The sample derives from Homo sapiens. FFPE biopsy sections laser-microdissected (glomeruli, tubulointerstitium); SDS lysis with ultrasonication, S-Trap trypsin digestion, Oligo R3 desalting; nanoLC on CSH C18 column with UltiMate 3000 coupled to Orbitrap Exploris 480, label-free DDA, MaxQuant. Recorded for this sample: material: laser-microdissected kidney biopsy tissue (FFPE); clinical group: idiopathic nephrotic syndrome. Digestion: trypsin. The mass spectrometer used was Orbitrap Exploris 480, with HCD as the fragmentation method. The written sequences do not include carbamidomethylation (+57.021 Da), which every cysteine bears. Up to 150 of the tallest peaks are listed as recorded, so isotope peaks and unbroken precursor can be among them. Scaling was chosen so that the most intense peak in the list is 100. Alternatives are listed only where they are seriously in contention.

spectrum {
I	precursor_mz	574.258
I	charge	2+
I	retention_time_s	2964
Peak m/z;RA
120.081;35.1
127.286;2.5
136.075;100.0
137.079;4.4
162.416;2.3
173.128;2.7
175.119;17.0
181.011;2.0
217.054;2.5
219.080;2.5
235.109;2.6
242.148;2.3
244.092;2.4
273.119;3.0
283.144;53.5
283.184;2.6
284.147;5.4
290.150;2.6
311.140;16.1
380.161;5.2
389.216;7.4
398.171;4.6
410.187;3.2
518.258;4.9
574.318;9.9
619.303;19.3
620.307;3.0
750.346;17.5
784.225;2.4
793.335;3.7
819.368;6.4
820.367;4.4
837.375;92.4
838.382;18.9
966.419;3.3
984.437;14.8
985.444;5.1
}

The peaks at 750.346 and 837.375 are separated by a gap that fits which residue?
gap=87.029; residue=serine (S); residue mass=87.032

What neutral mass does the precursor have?
Evaluating 2 × (m/z − 1.00728) gives 1146.501 Da.

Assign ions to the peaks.
y1 +R 175.119 | y2 +D 290.150 | y3 +V 389.216 | y4 +E 518.258 | y5 +T 619.303 | y6 +M 750.346 | y7 +S 837.375 | y8 +F 984.437 | b2 +YF 311.140 | b3 +S 398.171 | y2-NH3 273.119 | y7-H2O 819.368 | y7-H2O^2 410.187 | b3-H2O 380.161 | a2 283.144 | int. SM 219.080 | int. FS 235.109 | Imm-F 120.081 | Imm-Y 136.075 | Imm-Y 13C 137.079 | a2 13C 284.147 | y5 13C 620.307 | y7-H2O 13C 820.367 | y7 13C 838.382 | y8 13C 985.444

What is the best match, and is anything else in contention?
YFSMTEVDR
ID confidence: 99%
Also possible: -

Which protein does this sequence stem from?
Arginase-1 (ARG1, P05089), residues 197 to 205.

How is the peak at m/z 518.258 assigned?
m/z 518.258 is due to y4, that is, the last 4 residues (EVDR), charge 1+.

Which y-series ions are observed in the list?
y1, y2, y3, y4, y5, y6, y7 and y8.

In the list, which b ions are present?
b2 and b3.